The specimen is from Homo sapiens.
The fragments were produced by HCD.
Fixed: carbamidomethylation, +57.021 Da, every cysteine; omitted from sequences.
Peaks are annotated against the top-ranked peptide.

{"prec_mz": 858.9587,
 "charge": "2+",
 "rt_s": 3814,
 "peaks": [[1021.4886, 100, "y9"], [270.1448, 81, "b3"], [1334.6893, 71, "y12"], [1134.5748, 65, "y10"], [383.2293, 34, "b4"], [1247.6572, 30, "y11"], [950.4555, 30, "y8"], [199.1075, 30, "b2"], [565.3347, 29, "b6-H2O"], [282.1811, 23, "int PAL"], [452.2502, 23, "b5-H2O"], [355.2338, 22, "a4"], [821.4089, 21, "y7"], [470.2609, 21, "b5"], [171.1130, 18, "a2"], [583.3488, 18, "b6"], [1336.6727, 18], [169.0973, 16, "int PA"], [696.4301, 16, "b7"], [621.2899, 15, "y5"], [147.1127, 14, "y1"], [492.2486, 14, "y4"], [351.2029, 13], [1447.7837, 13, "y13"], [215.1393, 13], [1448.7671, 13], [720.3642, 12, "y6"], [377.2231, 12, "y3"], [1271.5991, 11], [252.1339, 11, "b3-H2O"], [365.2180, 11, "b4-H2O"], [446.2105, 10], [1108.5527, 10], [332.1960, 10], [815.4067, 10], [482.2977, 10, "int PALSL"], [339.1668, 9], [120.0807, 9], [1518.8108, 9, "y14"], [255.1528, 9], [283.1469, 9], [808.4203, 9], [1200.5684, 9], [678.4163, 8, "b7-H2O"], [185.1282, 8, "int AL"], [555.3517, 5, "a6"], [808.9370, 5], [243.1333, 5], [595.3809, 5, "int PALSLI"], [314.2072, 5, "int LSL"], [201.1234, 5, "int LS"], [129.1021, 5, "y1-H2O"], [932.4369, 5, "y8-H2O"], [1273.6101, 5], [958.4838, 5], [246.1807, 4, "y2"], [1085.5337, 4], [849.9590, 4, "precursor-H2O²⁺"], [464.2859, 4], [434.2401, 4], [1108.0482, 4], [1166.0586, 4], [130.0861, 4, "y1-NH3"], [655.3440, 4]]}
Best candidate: TPALSLIAETVEDMVK (confident)
Mods: none | Elemental formula: C75H129N17O26S | Precursor mass error: +0.8 ppm | Explained intensity: 80% | Source protein: Mediator of RNA polymerase II transcription subunit 1 (MED1, Q15648) | Protein positions: 522-537 | Measured neutral mass: 1715.903 Da